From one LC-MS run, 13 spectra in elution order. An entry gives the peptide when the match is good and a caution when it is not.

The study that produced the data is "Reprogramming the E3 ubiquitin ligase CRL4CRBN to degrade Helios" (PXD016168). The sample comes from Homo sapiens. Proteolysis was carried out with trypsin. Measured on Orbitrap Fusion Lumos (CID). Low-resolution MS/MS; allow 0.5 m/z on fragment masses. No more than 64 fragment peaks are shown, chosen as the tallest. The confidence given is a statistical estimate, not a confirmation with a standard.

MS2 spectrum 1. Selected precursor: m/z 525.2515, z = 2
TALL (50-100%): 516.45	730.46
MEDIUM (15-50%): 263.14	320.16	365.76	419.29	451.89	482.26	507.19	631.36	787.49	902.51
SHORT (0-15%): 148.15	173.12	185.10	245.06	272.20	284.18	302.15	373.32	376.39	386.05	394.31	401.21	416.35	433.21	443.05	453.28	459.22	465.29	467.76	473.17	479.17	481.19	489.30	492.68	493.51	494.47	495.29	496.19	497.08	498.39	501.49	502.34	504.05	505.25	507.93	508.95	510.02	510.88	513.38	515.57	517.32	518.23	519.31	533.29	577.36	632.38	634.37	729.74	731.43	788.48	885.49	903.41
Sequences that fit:
1. [TMT6plex]-DATNVGDE [secure]
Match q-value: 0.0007
Fragment annotation:
y1	148.15
y2	263.14
y3	320.16
y4	419.29
y5	533.29
b2	416.35
b4	631.36
b5	730.46
b6	787.49
b7	902.51
y2-H2O	245.06
y3-H2O	302.15
y4-H2O	401.21
a3	489.30
parent-H2O^2+	516.45
b4 M+1	632.38
b5 M+1	731.43
b6 M+1	788.48
b7 M+1	903.41

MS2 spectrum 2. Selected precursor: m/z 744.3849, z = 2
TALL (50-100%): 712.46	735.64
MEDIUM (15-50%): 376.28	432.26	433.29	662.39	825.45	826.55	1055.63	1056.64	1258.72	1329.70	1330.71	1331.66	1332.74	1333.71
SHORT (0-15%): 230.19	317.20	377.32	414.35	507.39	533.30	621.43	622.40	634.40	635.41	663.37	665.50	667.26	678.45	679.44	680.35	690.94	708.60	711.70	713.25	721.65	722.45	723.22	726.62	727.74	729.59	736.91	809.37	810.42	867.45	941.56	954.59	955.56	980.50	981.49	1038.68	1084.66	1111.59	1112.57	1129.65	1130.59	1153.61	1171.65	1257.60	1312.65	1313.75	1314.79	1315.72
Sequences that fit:
1. [TMT6plex]-SDTEFGNMK[TMT6plex] picked at isotope +1 [secure]
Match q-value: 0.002
Fragment annotation:
y1	376.28
y2	507.39
y3	621.43
y4	678.45
y5	825.45
y6	954.59
y7	1055.63
b1	317.20
b2	432.26
b3	533.30
b4	662.39
b5	809.37
b7	980.50
b8	1111.59
y8-NH3	1153.61
b2-H2O	414.35
a4	634.40
b2 M+1	433.29

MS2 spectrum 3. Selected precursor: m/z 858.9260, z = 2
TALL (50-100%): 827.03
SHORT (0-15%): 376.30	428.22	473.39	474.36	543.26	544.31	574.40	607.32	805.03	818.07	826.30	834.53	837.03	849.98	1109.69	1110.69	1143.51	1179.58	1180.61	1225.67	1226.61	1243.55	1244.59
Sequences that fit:
1. [TMT6plex]-M[Oxidation]DDFEC[Carbamidomethyl]VTPK[TMT6plex] picked at isotope +1 [favoured]
Fragment annotation:
y1	376.30
y2	473.39
y3	574.40
y7	1109.69
b3	607.32
b8	1243.55
b8-H2O	1225.67
b8-H2O M+1	1226.61

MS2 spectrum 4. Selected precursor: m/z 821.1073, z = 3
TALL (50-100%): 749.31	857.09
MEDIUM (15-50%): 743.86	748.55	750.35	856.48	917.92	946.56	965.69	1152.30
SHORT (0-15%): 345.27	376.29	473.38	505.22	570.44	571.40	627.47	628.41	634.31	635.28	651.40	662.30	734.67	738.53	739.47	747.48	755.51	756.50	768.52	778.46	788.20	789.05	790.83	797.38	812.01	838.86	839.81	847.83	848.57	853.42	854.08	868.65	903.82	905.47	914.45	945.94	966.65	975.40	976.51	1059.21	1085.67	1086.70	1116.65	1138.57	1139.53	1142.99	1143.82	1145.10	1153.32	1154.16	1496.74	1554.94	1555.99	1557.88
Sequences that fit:
1. [TMT6plex]-DC[Carbamidomethyl]EDPEYK[TMT6plex]PLQGPPK[TMT6plex] picked at isotope +1 [probable]
2. [TMT6plex]-DC[Carbamidomethyl]EDPEYK[TMT6plex]PLQ[Deamidated]GPPK[TMT6plex] [outside chance]
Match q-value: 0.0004
Fragment annotation under the best match:
y1	376.29
y2	473.38
y3	570.44
y4	627.47
y5	755.51
y7	965.69
y9^2+	743.86
y11^2+	856.48
b1	345.27
b2	505.22
b3	634.31
b4	749.31
b6	975.40
b7	1138.57
b8^2+	748.55
b9^2+	797.38
b10^2+	853.42
b11^2+	917.92
b12^2+	945.94
y5-NH3	738.53
y3 M+1	571.40
y4 M+1	628.41
b3 M+1	635.28
b4 M+1	750.35
y5 M+1	756.50
y7 M+1	966.65
b6 M+1	976.51
b7 M+1	1139.53

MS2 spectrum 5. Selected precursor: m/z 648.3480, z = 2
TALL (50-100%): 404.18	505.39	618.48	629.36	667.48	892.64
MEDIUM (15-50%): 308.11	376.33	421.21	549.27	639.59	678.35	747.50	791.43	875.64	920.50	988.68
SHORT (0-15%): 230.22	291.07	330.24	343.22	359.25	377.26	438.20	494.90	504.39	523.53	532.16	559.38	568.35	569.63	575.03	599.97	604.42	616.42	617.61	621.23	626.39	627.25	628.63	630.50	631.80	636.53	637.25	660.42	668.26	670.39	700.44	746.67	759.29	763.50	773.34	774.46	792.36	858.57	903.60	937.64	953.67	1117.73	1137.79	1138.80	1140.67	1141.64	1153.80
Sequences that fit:
1. FC[Carbamidomethyl]IQEIEK[TMT6plex] [secure]
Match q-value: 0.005
Fragment annotation:
y1	376.33
y2	505.39
y3	618.48
y4	747.50
y5	875.64
y6	988.68
y6^2+	494.90
y7^2+	575.03
b2	308.11
b3	421.21
b4	549.27
b5	678.35
b6	791.43
b7	920.50
y1-NH3	359.25
y5-NH3	858.57
b5-H2O	660.42
b6-H2O	773.34
parent-H2O^2+	639.59
y1 M+1	377.26
b6 M+1	792.36

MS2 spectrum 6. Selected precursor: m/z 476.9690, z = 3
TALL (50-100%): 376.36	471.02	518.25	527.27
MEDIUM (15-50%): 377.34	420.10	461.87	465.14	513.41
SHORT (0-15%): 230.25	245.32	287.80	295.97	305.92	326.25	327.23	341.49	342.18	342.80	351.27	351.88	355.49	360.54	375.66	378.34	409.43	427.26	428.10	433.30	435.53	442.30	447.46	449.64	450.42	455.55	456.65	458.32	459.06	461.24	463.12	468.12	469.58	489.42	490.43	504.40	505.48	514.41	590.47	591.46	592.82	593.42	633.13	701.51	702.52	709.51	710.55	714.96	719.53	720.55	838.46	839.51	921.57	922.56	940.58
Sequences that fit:
1. [TMT6plex]-SPVPVETLK[TMT6plex] picked at isotope +1 [secure]
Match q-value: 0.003
Fragment annotation:
y1	376.36
y2	489.42
y3	590.47
y4	719.53
y6^2+	458.32
b3	513.41
b4^2+	305.92
b5	709.51
b5^2+	355.49
b6	838.46
b6^2+	420.10
b8^2+	527.27
y4-H2O	701.51
y4-NH3	702.52
b7-H2O^2+	461.24
b8-H2O^2+	518.25
parent-H2O^3+	471.02
y1 M+1	377.34

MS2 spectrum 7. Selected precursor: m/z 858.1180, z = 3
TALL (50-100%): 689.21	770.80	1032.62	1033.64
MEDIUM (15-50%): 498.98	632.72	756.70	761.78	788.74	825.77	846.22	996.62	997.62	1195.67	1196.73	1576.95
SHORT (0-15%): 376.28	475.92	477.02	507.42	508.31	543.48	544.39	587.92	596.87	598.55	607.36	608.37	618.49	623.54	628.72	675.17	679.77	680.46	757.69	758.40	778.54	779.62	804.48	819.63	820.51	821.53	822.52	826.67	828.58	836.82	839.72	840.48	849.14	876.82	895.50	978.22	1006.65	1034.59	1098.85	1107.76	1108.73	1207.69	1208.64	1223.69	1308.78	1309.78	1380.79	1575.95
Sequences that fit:
1. [TMT6plex]-TPDTNHTPVALYPDSDLEK[TMT6plex] picked at isotope +1 [secure]
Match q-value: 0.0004
Fragment annotation:
y1	376.28
y3	618.49
y5	820.51
y7	1032.62
y8	1195.67
y8^2+	598.55
y9	1308.78
y12	1575.95
y12^2+	788.74
b3	543.48
b5	758.40
b6	895.50
b7	996.62
b7^2+	498.98
b9^2+	596.87
b10^2+	632.72
b11^2+	689.21
b12^2+	770.80
b14^2+	876.82
b18^2+	1098.85
y12-H2O^2+	779.62
b9-H2O^2+	587.92
b10-H2O^2+	623.54
y5 M+1	821.53
b7 M+1	997.62
y7 M+1	1033.64
y8 M+1	1196.73
y9 M+1	1309.78

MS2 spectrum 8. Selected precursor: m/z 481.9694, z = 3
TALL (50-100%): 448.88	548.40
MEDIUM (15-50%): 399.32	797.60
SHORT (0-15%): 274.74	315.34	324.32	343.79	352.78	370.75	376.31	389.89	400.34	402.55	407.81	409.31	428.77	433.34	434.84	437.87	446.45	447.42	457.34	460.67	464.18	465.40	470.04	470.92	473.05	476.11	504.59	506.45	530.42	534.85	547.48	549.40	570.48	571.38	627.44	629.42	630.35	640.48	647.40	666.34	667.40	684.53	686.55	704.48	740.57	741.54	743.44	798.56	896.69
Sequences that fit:
1. [TMT6plex]-QVLGLGVN[Deamidated]GK[TMT6plex] [secure]
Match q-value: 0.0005
Fragment annotation:
y1	376.31
y2	433.34
y3	548.40
y3^2+	274.74
y4^2+	324.32
y5	704.48
y5^2+	352.78
y7^2+	437.87
b3	570.48
b4	627.44
b5	740.57
b5^2+	370.75
b6	797.60
b6^2+	399.32
b7	896.69
b7^2+	448.88
y3-H2O	530.42
y4-H2O	629.42
parent-H2O^3+	476.11
y3 M+1	549.40
b3 M+1	571.38
b5 M+1	741.54
b6 M+1	798.56

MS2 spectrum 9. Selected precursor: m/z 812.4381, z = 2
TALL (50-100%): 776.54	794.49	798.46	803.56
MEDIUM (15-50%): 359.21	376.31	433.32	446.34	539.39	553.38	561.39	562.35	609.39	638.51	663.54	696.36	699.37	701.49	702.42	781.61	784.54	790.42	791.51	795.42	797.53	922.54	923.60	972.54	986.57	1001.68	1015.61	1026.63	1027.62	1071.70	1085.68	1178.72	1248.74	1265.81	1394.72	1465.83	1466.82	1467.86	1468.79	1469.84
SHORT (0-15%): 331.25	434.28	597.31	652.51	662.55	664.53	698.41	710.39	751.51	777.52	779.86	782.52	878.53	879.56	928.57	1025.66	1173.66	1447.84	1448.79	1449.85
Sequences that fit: not identified

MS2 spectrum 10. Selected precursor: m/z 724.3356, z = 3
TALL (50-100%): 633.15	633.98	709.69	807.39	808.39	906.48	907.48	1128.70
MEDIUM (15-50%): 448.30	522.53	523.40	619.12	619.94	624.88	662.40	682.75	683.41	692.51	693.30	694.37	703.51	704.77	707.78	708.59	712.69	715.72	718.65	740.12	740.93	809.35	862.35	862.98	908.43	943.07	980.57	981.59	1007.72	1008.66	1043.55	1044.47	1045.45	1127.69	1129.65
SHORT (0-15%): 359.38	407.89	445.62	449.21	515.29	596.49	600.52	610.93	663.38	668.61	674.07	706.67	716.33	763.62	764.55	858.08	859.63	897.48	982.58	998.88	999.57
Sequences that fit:
1. [TMT6plex]-EVGFTC[Carbamidomethyl]GFHVDEDC[Carbamidomethyl]LR picked at isotope +1 [secure]
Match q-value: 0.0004
Fragment annotation:
y3	448.30
y5	692.51
y6	807.39
y7	906.48
y8	1043.55
y8^2+	522.53
y11^2+	704.77
b1	359.38
b3	515.29
b4	662.40
b5	763.62
b7	980.57
b8	1127.69
b9^2+	633.15
b10^2+	682.75
b11^2+	740.12
b15^2+	998.88
y3 M+1	449.21

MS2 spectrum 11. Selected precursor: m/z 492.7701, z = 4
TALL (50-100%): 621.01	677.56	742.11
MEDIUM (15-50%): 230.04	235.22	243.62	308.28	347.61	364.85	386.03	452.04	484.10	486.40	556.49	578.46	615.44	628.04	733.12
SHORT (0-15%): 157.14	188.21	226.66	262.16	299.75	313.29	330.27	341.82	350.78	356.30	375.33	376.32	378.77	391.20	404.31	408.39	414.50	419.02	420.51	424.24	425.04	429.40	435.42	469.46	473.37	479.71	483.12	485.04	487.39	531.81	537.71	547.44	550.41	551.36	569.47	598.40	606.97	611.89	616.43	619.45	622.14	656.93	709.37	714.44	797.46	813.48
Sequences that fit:
1. K[TMT6plex]QELEEILHDLESR [probable]
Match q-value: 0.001
Fragment annotation:
y2	262.16
y3	391.20
y5	619.45
y6^2+	378.77
y7^2+	435.42
y9^2+	556.49
y10^2+	621.01
y11^2+	677.56
y11^3+	452.04
y12^2+	742.11
b2	486.40
b3	615.44
b3^2+	308.28
b4^2+	364.85
b7^2+	550.41
b8^2+	606.97
y1-H2O	157.14
a1	330.27
b10^2+ or y12-H2O^2+	733.12
b2 M+1	487.39
b3 M+1	616.43

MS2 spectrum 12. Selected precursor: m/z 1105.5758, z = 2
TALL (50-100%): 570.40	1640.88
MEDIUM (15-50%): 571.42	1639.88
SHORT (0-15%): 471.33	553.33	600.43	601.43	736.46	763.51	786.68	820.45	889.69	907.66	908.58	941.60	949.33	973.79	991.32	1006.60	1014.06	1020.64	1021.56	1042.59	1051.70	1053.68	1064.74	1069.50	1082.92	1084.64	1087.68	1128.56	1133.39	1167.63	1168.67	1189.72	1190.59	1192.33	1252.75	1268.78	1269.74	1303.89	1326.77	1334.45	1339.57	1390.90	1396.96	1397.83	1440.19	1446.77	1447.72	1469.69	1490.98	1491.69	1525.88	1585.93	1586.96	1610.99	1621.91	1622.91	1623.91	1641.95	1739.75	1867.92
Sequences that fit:
1. [TMT6plex]-LQEYGSIFTGAQ[Deamidated]DPGLQR [uncertain]
2. [TMT6plex]-LQEYGSIFTGAQDPGLQR picked at isotope +1 [outside chance]
3. [TMT6plex]-LQEYGSIFTGAQDPGLQ[Deamidated]R [outside chance]
Fragment annotation under the best match:
y5	570.40
y11	1190.59
y14	1447.72
y15	1610.99
y17	1867.92
b2	471.33
b3	600.43
b4	763.51
b5	820.45
b6	907.66
b7	1020.64
b8	1167.63
b9	1268.78
b11	1396.96
b12	1525.88
b13	1640.88
y5-NH3	553.33
b13-H2O	1622.91
y5 M+1	571.42
b6 M+1	908.58
b13 M+1	1641.95

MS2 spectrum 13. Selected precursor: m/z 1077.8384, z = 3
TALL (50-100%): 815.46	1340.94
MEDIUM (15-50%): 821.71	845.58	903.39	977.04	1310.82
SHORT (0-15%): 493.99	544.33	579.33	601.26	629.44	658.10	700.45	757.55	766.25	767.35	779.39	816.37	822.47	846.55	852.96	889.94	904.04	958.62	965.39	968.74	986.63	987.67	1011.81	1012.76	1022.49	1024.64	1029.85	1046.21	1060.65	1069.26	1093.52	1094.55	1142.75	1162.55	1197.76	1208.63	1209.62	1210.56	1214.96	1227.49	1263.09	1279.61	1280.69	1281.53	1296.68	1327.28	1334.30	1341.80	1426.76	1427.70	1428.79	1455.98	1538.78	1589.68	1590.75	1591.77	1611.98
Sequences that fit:
1. [TMT6plex]-RQDLEDSLQAQQ[Deamidated]YFADANEAESWMR [outside chance]
2. [TMT6plex]-RQDLEDSLQ[Deamidated]AQQYFADANEAESWMR [outside chance]
3. [TMT6plex]-RQDLEDSLQAQ[Deamidated]QYFADANEAESWMR [outside chance]
4. [TMT6plex]-RQDLEDSLQAQQYFADANEAESWMR picked at isotope +1 [outside chance]
Fragment annotation under the best match:
y4	579.33
y6	779.39
y8	1022.49
y9	1093.52
y10	1208.63
y11	1279.61
y12	1426.76
y13	1589.68
b3	629.44
b6	986.63
b6^2+	493.99
b9^2+	658.10
b11^2+	757.55
b13^2+	903.39
b14^2+	977.04
b15^2+	1012.76
b18^2+	1162.55
b21^2+	1327.28
b9-H2O	1296.68
a6	958.62
b6 M+1	987.67
y10 M+1	1209.62
y11 M+1	1280.69